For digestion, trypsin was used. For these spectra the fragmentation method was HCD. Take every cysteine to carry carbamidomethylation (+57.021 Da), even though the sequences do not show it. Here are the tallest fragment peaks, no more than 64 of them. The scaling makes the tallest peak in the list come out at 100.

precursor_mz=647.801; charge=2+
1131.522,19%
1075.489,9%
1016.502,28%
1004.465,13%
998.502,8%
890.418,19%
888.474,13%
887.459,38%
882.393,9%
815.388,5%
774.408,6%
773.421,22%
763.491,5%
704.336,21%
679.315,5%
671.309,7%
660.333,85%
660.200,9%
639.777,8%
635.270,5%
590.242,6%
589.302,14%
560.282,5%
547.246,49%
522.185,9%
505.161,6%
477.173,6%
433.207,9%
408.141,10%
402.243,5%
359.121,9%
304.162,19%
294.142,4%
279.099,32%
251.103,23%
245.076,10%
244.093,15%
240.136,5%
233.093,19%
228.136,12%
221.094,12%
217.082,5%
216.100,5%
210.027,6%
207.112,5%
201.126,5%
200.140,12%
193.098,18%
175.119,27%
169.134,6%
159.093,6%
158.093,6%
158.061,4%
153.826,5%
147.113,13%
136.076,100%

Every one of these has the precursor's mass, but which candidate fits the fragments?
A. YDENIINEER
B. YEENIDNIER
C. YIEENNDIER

Which one? A, YDENIINEER.

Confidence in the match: 0.99
Annotated peaks: 136.08 is imm(Y), 158.09 is y1-NH3, 175.12 is y1, 200.14 is NI-CO internal, 216.10 is EN-CO internal, 217.08 is DE-CO internal, 228.14 is NI internal, 244.09 is EN internal, 245.08 is DE internal, 251.10 is a2, 279.10 is b2, 304.16 is y2, 359.12 is DEN internal, 408.14 is b3, 433.21 is y3, 505.16 is b4-NH3, 522.19 is b4, 547.25 is y4, 635.27 is b5, 660.33 is y5, 773.42 is y6, 887.46 is y7, 998.50 is y8-H2O, 1016.50 is y8, 1131.52 is y9